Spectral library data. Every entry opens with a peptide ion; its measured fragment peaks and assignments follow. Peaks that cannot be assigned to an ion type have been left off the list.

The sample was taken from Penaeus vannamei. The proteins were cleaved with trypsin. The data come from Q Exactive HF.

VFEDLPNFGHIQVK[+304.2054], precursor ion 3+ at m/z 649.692
```text
102.055 / 17% [immonium E]
110.072 / 45% [immonium H]
219.150 / 91% [a2]
247.144 / 31% [b2]
392.145 / 37% [FED internal]
451.316 / 100% [y1]
464.799 / 11% [y5^2]
550.387 / 23% [y2]
553.251 / 17% [PNFGH internal]
661.418 / 12% [y3-NH3]
666.338 / 12% [PNFGHI internal]
672.391 / 53% [y9^2]
678.446 / 30% [y3]
728.930 / 10% [y10^2]
773.518 / 18% [y4-H2O]
791.530 / 19% [y4]
985.611 / 11% [y6]
```
Match probability: 0.99

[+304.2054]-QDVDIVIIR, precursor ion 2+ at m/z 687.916
```text
175.119 / 100% [y1]
288.202 / 13% [y2]
433.267 / 39% [b1]
548.288 / 21% [b2]
613.440 / 49% [y5]
679.408 / 12% [parent-NH3^2]
762.390 / 32% [b4]
827.540 / 28% [y7]
875.479 / 18% [b5]
942.569 / 22% [y8]
974.549 / 20% [b6]
1069.604 / 20% [b7-H2O]
1070.621 / 62% [b7-NH3]
```
Match probability: 0.99

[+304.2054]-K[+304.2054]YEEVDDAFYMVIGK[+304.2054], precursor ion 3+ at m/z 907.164
```text
104.053 / 8% [immonium M]
136.076 / 13% [immonium Y]
305.210 / 17% [intact tag]
369.257 / 9% [b1^2]
451.316 / 62% [y1]
508.338 / 77% [y2]
515.310 / 11% [b3^2]
579.833 / 21% [b4^2]
621.422 / 97% [y3]
629.368 / 14% [b5^2]
686.882 / 29% [b6^2]
720.492 / 30% [y4]
737.511 / 7% [b1]
744.394 / 93% [b7^2]
779.913 / 100% [b8^2]
851.534 / 25% [y5]
853.445 / 87% [b9^2]
934.979 / 46% [b10^2]
1000.498 / 16% [b11^2]
1014.598 / 16% [y6]
```
Match probability: 0.99

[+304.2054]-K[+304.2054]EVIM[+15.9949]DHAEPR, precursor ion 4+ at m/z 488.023
```text
110.072 / 60% [immonium H]
175.119 / 20% [y1]
255.146 / 8% [y2-NH3]
272.172 / 100% [y2]
305.157 / 17% [y5^2]
369.257 / 22% [b1^2]
401.217 / 6% [y3]
433.778 / 57% [b2^2]
472.019 / 26% [parent-CH4SO^4]
472.257 / 50% [y4]
483.313 / 44% [b3^2]
493.283 / 5% [b7^3]
539.855 / 16% [b4^2]
609.312 / 20% [y5]
670.887 / 9% [b6^2]
724.327 / 8% [y6]
807.376 / 11% [y7-CH4SO]
```
Match probability: 0.99